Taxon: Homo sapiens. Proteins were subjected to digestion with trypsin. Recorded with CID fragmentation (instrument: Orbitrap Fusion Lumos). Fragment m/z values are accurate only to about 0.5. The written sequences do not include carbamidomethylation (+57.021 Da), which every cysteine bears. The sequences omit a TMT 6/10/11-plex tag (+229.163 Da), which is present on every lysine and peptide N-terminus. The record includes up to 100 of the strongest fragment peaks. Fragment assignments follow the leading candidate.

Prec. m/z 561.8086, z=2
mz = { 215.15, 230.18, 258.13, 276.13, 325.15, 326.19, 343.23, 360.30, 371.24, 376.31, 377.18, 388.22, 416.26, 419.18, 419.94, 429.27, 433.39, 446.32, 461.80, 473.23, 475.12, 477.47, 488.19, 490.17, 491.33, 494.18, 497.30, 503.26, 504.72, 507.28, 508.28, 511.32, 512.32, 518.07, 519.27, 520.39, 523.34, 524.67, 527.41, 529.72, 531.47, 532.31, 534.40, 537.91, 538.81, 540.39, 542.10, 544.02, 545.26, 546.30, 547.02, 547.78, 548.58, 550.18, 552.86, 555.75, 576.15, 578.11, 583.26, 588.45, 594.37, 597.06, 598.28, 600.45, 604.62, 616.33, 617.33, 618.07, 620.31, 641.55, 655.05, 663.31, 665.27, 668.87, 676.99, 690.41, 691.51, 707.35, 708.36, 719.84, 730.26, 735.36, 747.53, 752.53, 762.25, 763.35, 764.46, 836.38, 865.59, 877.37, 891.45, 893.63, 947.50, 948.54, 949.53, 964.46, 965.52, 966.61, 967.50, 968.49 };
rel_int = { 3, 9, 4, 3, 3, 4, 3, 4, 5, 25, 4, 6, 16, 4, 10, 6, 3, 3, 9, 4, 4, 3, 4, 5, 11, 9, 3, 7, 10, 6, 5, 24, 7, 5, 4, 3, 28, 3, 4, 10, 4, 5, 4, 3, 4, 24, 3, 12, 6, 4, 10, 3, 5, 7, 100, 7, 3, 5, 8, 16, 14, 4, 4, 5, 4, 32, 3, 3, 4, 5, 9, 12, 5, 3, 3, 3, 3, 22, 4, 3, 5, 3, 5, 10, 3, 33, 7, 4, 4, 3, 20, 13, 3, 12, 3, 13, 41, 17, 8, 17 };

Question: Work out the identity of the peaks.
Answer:
m/z 360.30: y3
m/z 388.22: a2
m/z 416.26: b2
m/z 490.17: y4-NH3
m/z 503.26: b3
m/z 507.28: y4
m/z 552.86: parent-H2O(2+)
m/z 616.33: b4
m/z 617.33: b4 13C
m/z 620.31: y5
m/z 707.35: y6
m/z 708.36: y6 13C
m/z 763.35: b5
m/z 764.46: b5 13C
m/z 836.38: y7
m/z 891.45: b6
m/z 948.54: b7
m/z 949.53: b7 13C

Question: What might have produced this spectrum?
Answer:
* GESLFQGR - high

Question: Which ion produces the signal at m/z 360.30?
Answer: m/z 360.30 is y3: the last 3 residues (QGR), charge 1+.

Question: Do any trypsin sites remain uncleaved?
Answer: Count: 0.

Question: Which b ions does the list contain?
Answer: b2, b3, b4, b5, b6 and b7.

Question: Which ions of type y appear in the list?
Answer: y3, y4, y5, y6 and y7.